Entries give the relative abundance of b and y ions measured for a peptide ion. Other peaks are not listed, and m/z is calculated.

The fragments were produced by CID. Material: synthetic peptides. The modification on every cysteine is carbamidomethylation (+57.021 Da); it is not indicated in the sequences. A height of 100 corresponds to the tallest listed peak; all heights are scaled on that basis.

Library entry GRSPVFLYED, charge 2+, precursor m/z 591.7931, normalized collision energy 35
263.087 7 y2
379.221 2 b7 2+
426.151 26 y3
460.753 18 b8 2+
497.283 15 b5
525.274 100 b9 2+
539.235 9 y4
563.282 2 y9 2+
644.352 15 b6
686.303 13 y5
757.436 55 b7
882.424 1 y7
920.499 31 b8
969.456 2 y8
1049.542 2 b9

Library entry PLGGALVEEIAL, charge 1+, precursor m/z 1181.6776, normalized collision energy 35
396.224 2 b5
509.308 12 b6
608.377 23 b7
737.419 20 b8
866.462 53 b9
971.541 1 y10
979.546 100 b10
1050.583 87 b11

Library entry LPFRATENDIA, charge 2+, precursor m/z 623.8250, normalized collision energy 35
203.139 1 y2
318.166 3 y3
408.224 1 b7 2+
514.314 9 b4
518.757 2 y9 2+
522.759 100 b9 2+
561.251 1 y5
567.283 5 y10 2+
579.301 61 b10 2+
585.351 4 b5
686.398 3 b6
815.441 5 b7
929.484 5 b8
1044.511 18 b9

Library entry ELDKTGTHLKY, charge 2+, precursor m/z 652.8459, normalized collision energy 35
243.134 2 b2
310.176 14 y2
358.161 2 b3
410.222 2 y7 2+
423.260 7 y3
441.719 7 b8 2+
474.269 13 y8 2+
486.256 3 b4
498.261 8 b9 2+
531.783 18 y9 2+
560.319 6 y4
562.309 57 b10 2+
587.304 4 b5
588.325 13 y10 2+
644.325 100 b6
661.367 1 y5
718.388 10 y6
745.373 2 b7
819.436 16 y7
882.432 8 b8
947.531 6 y8
995.516 19 b9
1062.558 5 y9

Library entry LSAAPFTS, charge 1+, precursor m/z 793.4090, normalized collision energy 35
343.198 2 b4
440.250 1 b5
451.219 100 y4
522.256 13 y5
587.319 11 b6
593.293 6 y6
680.325 2 y7
688.366 23 b7